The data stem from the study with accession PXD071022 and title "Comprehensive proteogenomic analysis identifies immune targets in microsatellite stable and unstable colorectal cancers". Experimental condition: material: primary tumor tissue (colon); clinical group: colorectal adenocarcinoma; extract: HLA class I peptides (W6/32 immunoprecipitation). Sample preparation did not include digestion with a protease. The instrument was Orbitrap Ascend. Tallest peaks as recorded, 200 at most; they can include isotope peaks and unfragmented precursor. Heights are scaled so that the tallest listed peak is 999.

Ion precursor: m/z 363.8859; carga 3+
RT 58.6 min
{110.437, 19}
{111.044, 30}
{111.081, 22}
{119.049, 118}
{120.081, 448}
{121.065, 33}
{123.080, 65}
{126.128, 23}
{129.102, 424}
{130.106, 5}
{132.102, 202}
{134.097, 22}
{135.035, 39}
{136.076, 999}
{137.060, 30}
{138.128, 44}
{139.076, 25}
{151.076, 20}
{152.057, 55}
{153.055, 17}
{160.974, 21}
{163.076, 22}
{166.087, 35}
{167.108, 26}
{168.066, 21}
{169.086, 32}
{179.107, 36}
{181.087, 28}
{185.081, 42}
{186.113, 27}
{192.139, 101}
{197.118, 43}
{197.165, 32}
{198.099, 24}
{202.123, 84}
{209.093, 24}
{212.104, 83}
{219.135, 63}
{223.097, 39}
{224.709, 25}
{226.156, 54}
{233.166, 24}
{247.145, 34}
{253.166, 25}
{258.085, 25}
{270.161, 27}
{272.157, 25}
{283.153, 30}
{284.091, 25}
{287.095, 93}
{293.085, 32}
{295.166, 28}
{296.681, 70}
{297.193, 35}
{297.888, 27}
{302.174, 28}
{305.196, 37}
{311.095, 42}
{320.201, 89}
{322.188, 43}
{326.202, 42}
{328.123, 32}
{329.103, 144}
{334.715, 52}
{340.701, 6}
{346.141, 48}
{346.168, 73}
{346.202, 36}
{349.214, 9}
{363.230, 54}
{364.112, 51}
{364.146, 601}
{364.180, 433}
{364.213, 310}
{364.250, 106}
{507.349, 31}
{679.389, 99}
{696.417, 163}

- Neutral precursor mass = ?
  It comes to 1088.636 Da, via (m/z − 1.00728) × 3.

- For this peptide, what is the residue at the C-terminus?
  That is leucine or isoleucine (L/I).

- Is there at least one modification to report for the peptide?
  No, there is none to report.

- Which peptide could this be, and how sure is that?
  1. KPNLRSVYL, probability 0.98

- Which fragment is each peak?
  y1: 132.102
imm Y: 136.076
b2: 226.156
y2: 295.166
b5-17^2+: 296.681
b5^2+: 305.196
b3-18: 322.188
b6-17: 679.389
b6: 696.417

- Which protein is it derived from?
  Podocan (PODN, Q7Z5L7), residues 190 to 198.

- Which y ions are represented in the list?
  y1 and y2.